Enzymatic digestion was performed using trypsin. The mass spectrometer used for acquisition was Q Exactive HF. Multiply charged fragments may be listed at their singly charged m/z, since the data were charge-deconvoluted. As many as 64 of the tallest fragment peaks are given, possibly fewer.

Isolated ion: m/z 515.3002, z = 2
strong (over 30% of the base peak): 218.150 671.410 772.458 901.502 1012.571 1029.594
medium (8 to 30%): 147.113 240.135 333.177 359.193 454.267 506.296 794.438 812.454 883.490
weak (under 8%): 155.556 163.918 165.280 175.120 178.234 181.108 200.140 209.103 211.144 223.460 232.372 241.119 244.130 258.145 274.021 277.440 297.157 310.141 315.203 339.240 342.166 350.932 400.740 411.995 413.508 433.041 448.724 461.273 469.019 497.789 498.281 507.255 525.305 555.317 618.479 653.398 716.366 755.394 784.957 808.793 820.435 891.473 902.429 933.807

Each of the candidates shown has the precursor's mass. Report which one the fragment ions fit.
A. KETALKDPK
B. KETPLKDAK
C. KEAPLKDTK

Pick B, KETPLKDAK.

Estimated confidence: firm, 99%
Fragment assignments: precursor at 1029.594, y7 at 772.458, y2 at 218.150, y6 at 671.410, y8 at 901.502, b7 at 812.454, y1 at 147.113, b2-18 at 240.135, y3 at 333.177, precursor-18^2+ at 506.296, b3 at 359.193, b7-18 at 794.438, b8 at 883.490, internal PLKD at 454.267, internal PLK at 339.240, b2 at 258.145, y6-18 at 653.398, b3-17 at 342.166, b2-17 at 241.119, internal KD at 244.130, internal PL at 211.144, y4 at 461.273, internal PLKDA at 525.305, y2-18 at 200.140